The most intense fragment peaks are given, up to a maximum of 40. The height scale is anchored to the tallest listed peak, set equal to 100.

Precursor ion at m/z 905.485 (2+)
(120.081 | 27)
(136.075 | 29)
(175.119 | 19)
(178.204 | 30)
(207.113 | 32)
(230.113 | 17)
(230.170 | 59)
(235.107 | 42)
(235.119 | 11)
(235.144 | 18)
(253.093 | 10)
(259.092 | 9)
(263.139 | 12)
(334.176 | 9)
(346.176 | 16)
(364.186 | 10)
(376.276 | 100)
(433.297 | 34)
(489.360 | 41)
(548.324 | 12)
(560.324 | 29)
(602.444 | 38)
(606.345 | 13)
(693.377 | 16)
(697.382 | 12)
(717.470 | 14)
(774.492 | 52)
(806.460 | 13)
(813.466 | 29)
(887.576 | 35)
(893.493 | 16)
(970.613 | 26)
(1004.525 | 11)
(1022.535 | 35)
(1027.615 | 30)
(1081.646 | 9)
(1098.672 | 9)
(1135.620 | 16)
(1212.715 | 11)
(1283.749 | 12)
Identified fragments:
376.28 → y1+
489.36 → y2+
602.44 → y3+
717.47 → y4+
774.49 → y5+
887.58 → y6+
235.11 → b2+
334.18 → b3+
970.61 → y7-CH4SO+
1098.67 → y8-CH4SO+
1212.72 → y9-CH4SO+
1283.75 → y10-CH4SO+
207.11 → a2+
235.14 → int YV-CO
263.14 → int YV
136.08 → imm Y
230.17 → cleaved tag
First choice: AYVEANQM(ox)LGDLIK(tmt)
Match confidence: 99%
Other contenders: none
Modified residues: oxidation on M8 and a TMT 6/10/11-plex tag on K14; Monoisotopic mass: 1808.9545 Da; Intensity explained: 56%; Bond coverage: 8 of 13; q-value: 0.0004; Observed mass: 1808.955 Da

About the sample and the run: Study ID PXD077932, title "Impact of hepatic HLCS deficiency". Organism: Mus musculus. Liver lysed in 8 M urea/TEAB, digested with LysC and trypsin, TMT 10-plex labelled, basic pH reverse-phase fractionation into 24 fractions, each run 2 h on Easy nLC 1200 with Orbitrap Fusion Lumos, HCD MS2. Sample conditions: run type: fraction series; material: liver; genotype: Hlcs floxed; time: 24 h fasted; tmt mix: eGFP-injected control and iCre-injected Hlcs liver knockout; fraction: 16. The peptides come from proteins digested with trypsin. MS/MS on Orbitrap Fusion Lumos, fragmentation by HCD.